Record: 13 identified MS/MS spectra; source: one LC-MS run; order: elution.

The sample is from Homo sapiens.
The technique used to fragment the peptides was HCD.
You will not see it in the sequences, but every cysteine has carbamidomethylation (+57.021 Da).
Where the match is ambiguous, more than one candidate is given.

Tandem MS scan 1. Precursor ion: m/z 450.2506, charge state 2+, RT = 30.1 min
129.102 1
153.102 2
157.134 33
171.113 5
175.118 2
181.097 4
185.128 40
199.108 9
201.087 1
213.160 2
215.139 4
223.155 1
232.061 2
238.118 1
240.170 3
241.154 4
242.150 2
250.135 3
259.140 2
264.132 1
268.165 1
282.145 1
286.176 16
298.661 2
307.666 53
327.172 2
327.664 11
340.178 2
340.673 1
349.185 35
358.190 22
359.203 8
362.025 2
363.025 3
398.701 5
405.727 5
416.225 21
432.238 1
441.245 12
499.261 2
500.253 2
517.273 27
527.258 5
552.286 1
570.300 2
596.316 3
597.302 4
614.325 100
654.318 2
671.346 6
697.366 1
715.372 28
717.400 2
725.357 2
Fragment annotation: 157.13 -> a2, 171.11 -> TP-CO internal, 175.12 -> y1, 181.10 -> TP-H2O internal, 185.13 -> b2, 199.11 -> TP internal, 215.14 -> LT internal, 250.14 -> y5-H2O++, 259.14 -> y5++, 268.17 -> b3-H2O, 286.18 -> b3, 298.66 -> y6-H2O++, 307.67 -> y6++, 349.19 -> y7-H2O++, 358.19 -> y7++, 359.20 -> y3, 405.73 -> y8-H2O++, 416.23 -> y4, 441.25 -> p-H2O++, 499.26 -> y5-H2O, 517.27 -> y5, 596.32 -> y6-H2O, 597.30 -> y6-NH3, 614.33 -> y6, 697.37 -> y7-H2O, 715.37 -> y7
Best candidate: ALTPTGPSR (near certain)
PTMs: none
Error: -0.6 ppm
Cleavages seen: 6 of 8
Species: Homo sapiens

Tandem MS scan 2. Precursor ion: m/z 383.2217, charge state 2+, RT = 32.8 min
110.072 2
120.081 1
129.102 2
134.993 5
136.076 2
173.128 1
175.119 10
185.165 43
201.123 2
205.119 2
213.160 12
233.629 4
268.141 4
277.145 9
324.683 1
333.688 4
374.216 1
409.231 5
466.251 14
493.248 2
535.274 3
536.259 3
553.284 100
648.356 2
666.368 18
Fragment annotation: 110.07 -> H immonium, 173.13 -> LS-CO internal, 175.12 -> y1, 185.17 -> a2, 201.12 -> LS internal, 213.16 -> b2, 233.63 -> y4++, 268.14 -> y5-H2O++, 277.15 -> y5++, 324.68 -> y6-H2O++, 333.69 -> y6++, 374.22 -> p-H2O++, 409.23 -> y3, 466.25 -> y4, 535.27 -> y5-H2O, 536.26 -> y5-NH3, 553.28 -> y5, 648.36 -> y6-H2O, 666.37 -> y6
Best candidate: VLSGPHR (near certain)
PTMs: none
Error: -0.6 ppm
Cleavages seen: 5 of 6
Species: Homo sapiens

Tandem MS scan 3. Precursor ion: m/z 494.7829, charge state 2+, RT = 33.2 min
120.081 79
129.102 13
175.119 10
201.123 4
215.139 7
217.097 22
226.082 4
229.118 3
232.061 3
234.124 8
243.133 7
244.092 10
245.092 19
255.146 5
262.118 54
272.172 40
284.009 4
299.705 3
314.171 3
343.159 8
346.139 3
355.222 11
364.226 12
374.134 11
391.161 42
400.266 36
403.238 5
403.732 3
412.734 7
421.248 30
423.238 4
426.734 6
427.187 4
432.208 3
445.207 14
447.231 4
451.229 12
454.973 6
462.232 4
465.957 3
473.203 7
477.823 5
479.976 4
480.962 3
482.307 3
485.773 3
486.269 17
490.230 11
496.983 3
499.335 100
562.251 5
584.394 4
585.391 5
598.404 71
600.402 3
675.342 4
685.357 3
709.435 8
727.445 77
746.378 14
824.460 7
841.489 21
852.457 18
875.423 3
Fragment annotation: 120.08 -> F immonium, 175.12 -> y1, 201.12 -> Q(deam)V-CO internal, 229.12 -> Q(deam)V internal, 234.12 -> a2, 244.09 -> NQ(deam) internal, 245.09 -> b2-NH3, 255.15 -> y2-NH3, 262.12 -> b2, 272.17 -> y2, 299.71 -> y5++, 343.16 -> NQ(deam)V internal, 364.23 -> y6++, 374.13 -> b3-NH3, 391.16 -> b3, 400.27 -> y3, 412.73 -> y7-NH3++, 421.25 -> y7++, 462.23 -> a4, 473.20 -> b4-NH3, 482.31 -> y4-NH3, 485.77 -> p-H2O++, 486.27 -> p-NH3++, 490.23 -> b4, 499.34 -> y4, 598.40 -> y5, 727.45 -> y6, 824.46 -> y7-NH3, 841.49 -> y7
Best candidate: FNQ(deam)VVKPR (near certain)
PTMs: deamidation on Q3
Error: +1.1 ppm
Cleavages seen: 7 of 7
Species: Homo sapiens

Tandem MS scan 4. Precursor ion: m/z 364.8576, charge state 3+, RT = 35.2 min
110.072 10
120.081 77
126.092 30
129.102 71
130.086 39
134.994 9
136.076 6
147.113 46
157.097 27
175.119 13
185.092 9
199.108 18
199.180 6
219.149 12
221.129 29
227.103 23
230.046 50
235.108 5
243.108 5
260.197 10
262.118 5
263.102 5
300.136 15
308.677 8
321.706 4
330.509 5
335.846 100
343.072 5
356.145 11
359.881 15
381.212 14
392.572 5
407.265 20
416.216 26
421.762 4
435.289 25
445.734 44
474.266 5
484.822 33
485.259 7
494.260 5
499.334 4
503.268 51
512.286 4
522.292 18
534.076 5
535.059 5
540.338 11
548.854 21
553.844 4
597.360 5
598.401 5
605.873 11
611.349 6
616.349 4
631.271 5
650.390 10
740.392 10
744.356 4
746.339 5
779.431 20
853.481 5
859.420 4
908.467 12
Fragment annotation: 120.08 -> F immonium, 129.10 -> y1-H2O, 130.09 -> y1-NH3, 147.11 -> y1, 157.10 -> a2, 185.09 -> b2, 260.20 -> y2, 335.85 -> y8+++, 356.15 -> PEE internal, 381.21 -> y6-H2O++, 407.27 -> y3, 445.73 -> y7-H2O++, 494.26 -> y8-H2O++, 503.27 -> y8++, 522.29 -> y4, 650.39 -> y5, 746.34 -> PEEKDF internal, 779.43 -> y6, 908.47 -> y7
Best candidate: SPEEKDFLK (near certain)
PTMs: none
Error: +1.0 ppm
Cleavages seen: 8 of 8
Species: Homo sapiens

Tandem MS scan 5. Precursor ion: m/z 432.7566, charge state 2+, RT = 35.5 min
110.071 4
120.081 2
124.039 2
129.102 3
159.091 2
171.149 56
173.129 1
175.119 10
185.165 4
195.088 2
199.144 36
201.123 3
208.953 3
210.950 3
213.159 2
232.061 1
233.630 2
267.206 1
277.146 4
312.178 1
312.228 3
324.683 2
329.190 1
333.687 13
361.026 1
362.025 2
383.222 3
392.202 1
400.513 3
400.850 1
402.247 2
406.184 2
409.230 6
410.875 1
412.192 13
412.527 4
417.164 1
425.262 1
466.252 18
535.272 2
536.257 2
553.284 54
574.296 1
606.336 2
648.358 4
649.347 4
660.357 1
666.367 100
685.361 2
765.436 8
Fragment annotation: 110.07 -> H immonium, 171.15 -> a2, 173.13 -> LS-CO internal, 175.12 -> y1, 185.17 -> VL-CO internal, 199.14 -> b2, 201.12 -> LS internal, 213.16 -> VL internal, 233.63 -> y4++, 277.15 -> y5++, 312.18 -> y2, 312.23 -> b3, 324.68 -> y6-H2O++, 333.69 -> y6++, 383.22 -> y7++, 392.20 -> y3-NH3, 409.23 -> y3, 466.25 -> y4, 535.27 -> y5-H2O, 536.26 -> y5-NH3, 553.28 -> y5, 648.36 -> y6-H2O, 649.35 -> y6-NH3, 666.37 -> y6, 765.44 -> y7
Best candidate: VVLSGPHR (near certain)
PTMs: none
Error: +1.1 ppm
Cleavages seen: 7 of 7
Species: Homo sapiens

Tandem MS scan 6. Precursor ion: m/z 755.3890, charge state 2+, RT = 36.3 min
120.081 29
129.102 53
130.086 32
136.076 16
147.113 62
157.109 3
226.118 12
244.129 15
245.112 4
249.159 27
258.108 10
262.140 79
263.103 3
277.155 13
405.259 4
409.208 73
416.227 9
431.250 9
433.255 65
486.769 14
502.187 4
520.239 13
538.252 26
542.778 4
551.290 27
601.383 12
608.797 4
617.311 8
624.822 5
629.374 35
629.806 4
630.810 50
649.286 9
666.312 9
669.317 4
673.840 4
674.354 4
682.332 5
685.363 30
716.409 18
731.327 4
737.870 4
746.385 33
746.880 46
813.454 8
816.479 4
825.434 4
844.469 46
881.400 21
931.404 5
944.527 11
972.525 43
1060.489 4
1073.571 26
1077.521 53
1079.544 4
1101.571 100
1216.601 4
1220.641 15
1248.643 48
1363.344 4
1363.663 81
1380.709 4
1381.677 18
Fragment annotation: 120.08 -> F immonium, 129.10 -> y1-H2O, 130.09 -> y1-NH3, 136.08 -> Y immonium, 147.11 -> y1, 244.13 -> y2-H2O, 245.11 -> y2-NH3, 249.16 -> a2, 258.11 -> QE internal, 262.14 -> y2, 263.10 -> FD internal, 277.16 -> b2, 405.26 -> a3, 409.21 -> y3, 416.23 -> b3-NH3, 433.26 -> b3, 486.77 -> b8++, 520.24 -> y4-H2O, 538.25 -> y4, 542.78 -> b9-NH3++, 551.29 -> b9++, 601.38 -> a5, 608.80 -> y10-NH3++, 617.31 -> y10++, 624.82 -> b10++, 629.37 -> b5, 649.29 -> y5-NH3, 666.31 -> y5, 669.32 -> PVSQQE internal, 682.33 -> b11++, 716.41 -> b6, 746.39 -> p-H2O++, 746.88 -> p-NH3++, 844.47 -> b7, 881.40 -> y7, 944.53 -> a8, 972.53 -> b8, 1060.49 -> y9-NH3, 1073.57 -> a9, 1077.52 -> y9, 1101.57 -> b9, 1216.60 -> y10-NH3, 1220.64 -> a10, 1248.64 -> b10, 1363.66 -> b11
Best candidate: YLRPVSQQEFDK (near certain)
PTMs: none
Error: +0.7 ppm
Cleavages seen: 9 of 11
Species: Homo sapiens

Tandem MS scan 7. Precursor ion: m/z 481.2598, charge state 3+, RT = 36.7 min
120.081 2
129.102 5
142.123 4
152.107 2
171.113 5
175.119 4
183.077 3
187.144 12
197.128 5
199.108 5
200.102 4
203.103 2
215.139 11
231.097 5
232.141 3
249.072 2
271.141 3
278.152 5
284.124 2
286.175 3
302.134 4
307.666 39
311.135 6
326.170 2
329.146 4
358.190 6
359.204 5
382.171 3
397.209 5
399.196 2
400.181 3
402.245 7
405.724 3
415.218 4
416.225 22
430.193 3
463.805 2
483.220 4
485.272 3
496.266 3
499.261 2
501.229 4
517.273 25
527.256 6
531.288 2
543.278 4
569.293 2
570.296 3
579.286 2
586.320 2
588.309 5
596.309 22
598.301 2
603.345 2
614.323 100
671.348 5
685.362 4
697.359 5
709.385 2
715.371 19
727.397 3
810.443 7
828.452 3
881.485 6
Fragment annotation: 171.11 -> TP-CO internal, 175.12 -> y1, 187.14 -> a2, 197.13 -> b2-H2O, 199.11 -> TP internal, 200.10 -> y4-NH3++, 203.10 -> TE-CO internal, 215.14 -> b2, 231.10 -> TE internal, 271.14 -> AQA internal, 284.12 -> TEA-H2O internal, 286.18 -> ALT internal, 302.13 -> TEA internal, 307.67 -> y6++, 311.14 -> EAQ-H2O internal, 326.17 -> b3-H2O, 329.15 -> EAQ internal, 358.19 -> y7++, 359.20 -> y3, 397.21 -> b4-H2O, 399.20 -> y4-NH3, 400.18 -> EAQA internal, 405.72 -> y8-H2O++, 415.22 -> b4, 416.23 -> y4, 430.19 -> TEAQ internal, 499.26 -> y5-H2O, 517.27 -> y5, 543.28 -> b5, 596.31 -> b6-H2O, 697.36 -> y7-H2O, 709.39 -> b7-H2O, 715.37 -> y7, 727.40 -> b7, 828.45 -> b8, 881.49 -> y9-H2O
Best candidate: LTEAQALTPTGPSR (near certain)
PTMs: none
Error: +0.2 ppm
Cleavages seen: 9 of 13
Species: Homo sapiens

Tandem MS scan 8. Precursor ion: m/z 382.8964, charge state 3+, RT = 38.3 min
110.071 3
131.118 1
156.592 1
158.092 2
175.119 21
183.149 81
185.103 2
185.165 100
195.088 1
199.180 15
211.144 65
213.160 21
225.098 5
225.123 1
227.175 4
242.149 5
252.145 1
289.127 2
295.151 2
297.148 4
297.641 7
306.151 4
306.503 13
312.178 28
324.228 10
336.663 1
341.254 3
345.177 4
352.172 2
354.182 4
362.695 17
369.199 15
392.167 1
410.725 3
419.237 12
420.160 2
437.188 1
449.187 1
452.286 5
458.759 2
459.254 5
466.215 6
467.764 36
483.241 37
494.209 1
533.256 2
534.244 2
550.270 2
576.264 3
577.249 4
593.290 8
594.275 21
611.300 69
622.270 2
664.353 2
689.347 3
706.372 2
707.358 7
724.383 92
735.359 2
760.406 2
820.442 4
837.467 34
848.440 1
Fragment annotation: 110.07 -> H immonium, 156.59 -> y2++, 158.09 -> y1-NH3, 175.12 -> y1, 183.15 -> IP-CO internal, 185.10 -> y3++, 185.17 -> a2, 195.09 -> GH internal, 199.18 -> LI-CO internal, 211.14 -> IP internal, 213.16 -> b2, 227.18 -> LI internal, 242.15 -> IQ internal, 295.15 -> y2-NH3, 297.64 -> y5-NH3++, 306.15 -> y5++, 312.18 -> y2, 324.23 -> IPL internal, 352.17 -> y3-NH3, 354.18 -> y6-NH3++, 362.70 -> y6++, 369.20 -> y3, 410.73 -> y7-NH3++, 419.24 -> y7++, 437.19 -> QNGH internal, 452.29 -> PLIQ internal, 459.25 -> y8-NH3++, 466.22 -> y4-NH3, 467.76 -> y8++, 483.24 -> y4, 594.28 -> y5-NH3, 611.30 -> y5, 707.36 -> y6-NH3, 724.38 -> y6, 820.44 -> y7-NH3, 837.47 -> y7
Best candidate: VIPLIQNGHR (near certain)
PTMs: none
Error: +0.4 ppm
Cleavages seen: 8 of 9
Species: Homo sapiens

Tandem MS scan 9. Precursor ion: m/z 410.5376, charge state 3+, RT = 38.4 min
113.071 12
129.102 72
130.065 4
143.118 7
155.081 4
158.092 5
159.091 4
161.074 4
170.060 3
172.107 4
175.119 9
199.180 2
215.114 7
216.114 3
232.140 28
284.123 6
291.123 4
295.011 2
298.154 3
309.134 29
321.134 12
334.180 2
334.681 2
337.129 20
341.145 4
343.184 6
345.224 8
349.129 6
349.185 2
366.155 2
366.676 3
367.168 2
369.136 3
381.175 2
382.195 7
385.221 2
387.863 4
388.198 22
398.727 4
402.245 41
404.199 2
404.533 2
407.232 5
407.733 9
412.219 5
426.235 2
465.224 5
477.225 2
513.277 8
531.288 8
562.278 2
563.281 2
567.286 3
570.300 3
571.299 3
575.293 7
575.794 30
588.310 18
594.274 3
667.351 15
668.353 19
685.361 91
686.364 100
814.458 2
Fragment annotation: 158.09 -> y1-NH3, 159.09 -> W immonium, 175.12 -> y1, 215.11 -> y2-NH3, 232.14 -> y2, 284.12 -> PGE internal, 334.18 -> y7-H2O++, 341.15 -> PGEG internal, 343.18 -> y7++, 345.22 -> y3, 385.22 -> y4-NH3, 402.25 -> y4, 404.53 -> p-H2O+++, 407.23 -> y8++, 412.22 -> KPGE internal, 513.28 -> y5-H2O, 531.29 -> y5, 570.30 -> y6-H2O, 588.31 -> y6, 667.35 -> y7-H2O, 685.36 -> y7
Best candidate: (ac)-MGWKPGEGIGR (very likely)
PTMs: acetylation on the N-terminus
Error: -9.2 ppm
Cleavages seen: 8 of 10
Species: Homo sapiens

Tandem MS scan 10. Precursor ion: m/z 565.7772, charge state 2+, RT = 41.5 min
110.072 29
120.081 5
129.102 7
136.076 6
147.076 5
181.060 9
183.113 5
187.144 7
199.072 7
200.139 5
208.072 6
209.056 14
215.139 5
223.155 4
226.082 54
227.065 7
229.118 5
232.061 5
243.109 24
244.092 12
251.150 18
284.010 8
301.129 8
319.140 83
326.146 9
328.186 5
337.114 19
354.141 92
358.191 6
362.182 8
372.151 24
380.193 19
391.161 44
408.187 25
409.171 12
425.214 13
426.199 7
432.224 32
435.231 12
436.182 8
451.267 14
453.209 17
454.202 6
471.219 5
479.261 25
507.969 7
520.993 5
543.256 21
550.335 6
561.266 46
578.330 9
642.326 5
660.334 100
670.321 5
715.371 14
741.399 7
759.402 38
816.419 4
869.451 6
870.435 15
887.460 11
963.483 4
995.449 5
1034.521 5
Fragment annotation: 110.07 -> H immonium, 136.08 -> Y immonium, 223.16 -> LH-CO internal, 226.08 -> b2-H2O, 227.07 -> b2-NH3, 229.12 -> VE internal, 243.11 -> NQ internal, 244.09 -> b2, 251.15 -> LH internal, 301.13 -> y2-H2O, 319.14 -> y2, 328.19 -> VVE internal, 354.14 -> b3-H2O, 362.18 -> ELH-H2O internal, 372.15 -> b3, 380.19 -> ELH internal, 432.22 -> y3, 435.23 -> y7-H2O++, 453.21 -> b4-H2O, 471.22 -> b4, 479.26 -> VELH internal, 543.26 -> y4-H2O, 561.27 -> y4, 642.33 -> y5-H2O, 660.33 -> y5, 741.40 -> y6-H2O, 759.40 -> y6, 869.45 -> y7-H2O, 870.44 -> y7-NH3, 887.46 -> y7
Best candidate: ENQVVELHY (near certain)
PTMs: none
Error: -0.5 ppm
Cleavages seen: 6 of 8
Species: Homo sapiens

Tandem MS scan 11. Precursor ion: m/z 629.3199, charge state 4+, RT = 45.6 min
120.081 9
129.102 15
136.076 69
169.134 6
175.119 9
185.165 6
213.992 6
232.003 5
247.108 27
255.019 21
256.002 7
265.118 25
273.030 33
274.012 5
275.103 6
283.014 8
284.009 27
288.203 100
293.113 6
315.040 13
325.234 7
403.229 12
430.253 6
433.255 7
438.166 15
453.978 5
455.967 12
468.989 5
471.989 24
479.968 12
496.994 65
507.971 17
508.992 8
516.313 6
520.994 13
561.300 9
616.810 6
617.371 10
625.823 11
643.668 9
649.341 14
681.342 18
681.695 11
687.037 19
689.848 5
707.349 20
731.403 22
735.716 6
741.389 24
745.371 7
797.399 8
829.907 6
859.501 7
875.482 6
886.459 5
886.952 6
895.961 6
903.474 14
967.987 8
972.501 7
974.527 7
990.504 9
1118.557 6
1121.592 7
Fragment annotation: 120.08 -> F immonium, 136.08 -> Y immonium, 175.12 -> y1, 265.12 -> a2, 275.10 -> b2-H2O, 288.20 -> y2, 293.11 -> b2, 403.23 -> y3, 430.25 -> y7++, 433.26 -> YLR internal, 438.17 -> b3-H2O, 516.31 -> y4, 561.30 -> y9++, 625.82 -> y10++, 649.34 -> y16+++, 681.34 -> y11-NH3++, 687.04 -> y17+++, 689.85 -> y11++, 707.35 -> b5-H2O, 731.40 -> y6, 741.39 -> y18+++, 745.37 -> y12-NH3++, 797.40 -> y13++, 859.50 -> y7, 886.46 -> y15-H2O++, 886.95 -> y15-NH3++, 903.47 -> b7-H2O, 974.53 -> y8, 990.50 -> b8-H2O, 1118.56 -> b9-H2O, 1121.59 -> y9
Best candidate: EYYLRPVSQQEFDKNTLDLR (near certain)
PTMs: none
Error: -1.8 ppm
Cleavages seen: 14 of 19
Species: Homo sapiens

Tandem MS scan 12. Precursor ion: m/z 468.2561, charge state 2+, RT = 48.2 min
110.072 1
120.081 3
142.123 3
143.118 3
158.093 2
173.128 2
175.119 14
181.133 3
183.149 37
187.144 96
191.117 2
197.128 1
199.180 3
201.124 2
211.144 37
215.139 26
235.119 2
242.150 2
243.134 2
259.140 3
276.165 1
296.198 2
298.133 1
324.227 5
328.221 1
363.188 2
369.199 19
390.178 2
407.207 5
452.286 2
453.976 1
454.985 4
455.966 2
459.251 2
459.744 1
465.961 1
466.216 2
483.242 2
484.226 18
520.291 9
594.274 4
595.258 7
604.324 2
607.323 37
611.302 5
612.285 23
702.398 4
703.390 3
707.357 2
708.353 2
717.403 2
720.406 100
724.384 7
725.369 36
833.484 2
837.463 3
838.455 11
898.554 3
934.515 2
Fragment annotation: 110.07 -> H immonium, 158.09 -> y1-NH3, 175.12 -> y1, 183.15 -> a2, 211.14 -> b2, 298.13 -> y5-NH3++, 324.23 -> b3, 363.19 -> y6++, 369.20 -> y3, 452.29 -> b4, 459.25 -> p-H2O++, 459.74 -> p-NH3++, 466.22 -> y4-H2O, 484.23 -> y4, 595.26 -> y5-NH3, 612.29 -> y5, 725.37 -> y6, 838.46 -> y7
Best candidate: PLIQN(deam)GHR (near certain)
PTMs: deamidation on N5
Error: -0.9 ppm
Cleavages seen: 6 of 7
Species: Homo sapiens

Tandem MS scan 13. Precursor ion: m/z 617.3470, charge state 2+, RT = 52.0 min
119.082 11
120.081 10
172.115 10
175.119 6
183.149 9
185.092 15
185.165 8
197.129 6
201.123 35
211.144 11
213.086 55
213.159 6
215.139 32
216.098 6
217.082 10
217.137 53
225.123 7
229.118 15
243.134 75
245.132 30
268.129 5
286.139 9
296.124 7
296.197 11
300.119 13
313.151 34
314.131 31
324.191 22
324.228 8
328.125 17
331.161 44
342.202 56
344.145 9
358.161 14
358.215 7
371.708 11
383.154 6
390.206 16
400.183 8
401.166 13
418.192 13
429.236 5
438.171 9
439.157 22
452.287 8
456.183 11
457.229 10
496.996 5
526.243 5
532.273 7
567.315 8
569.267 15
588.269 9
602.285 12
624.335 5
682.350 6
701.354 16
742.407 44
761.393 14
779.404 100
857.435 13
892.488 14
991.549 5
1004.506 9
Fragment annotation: 215.14 -> a2, 225.12 -> b2-H2O, 243.13 -> b2, 324.19 -> b3-H2O, 324.23 -> IPL internal, 328.13 -> y3, 342.20 -> b3, 390.21 -> y7++, 438.17 -> y4-H2O, 439.16 -> y4-NH3, 452.29 -> PLIQ internal, 456.18 -> y4, 567.32 -> PLIQN(deam) internal, 569.27 -> y5, 624.34 -> PLIQN(deam)G internal, 682.35 -> y6, 779.40 -> y7, 892.49 -> y8, 991.55 -> y9
Best candidate: ELVIPLIQN(deam)GH (near certain)
PTMs: deamidation on N9
Error: +2.4 ppm
Cleavages seen: 7 of 10
Species: Homo sapiens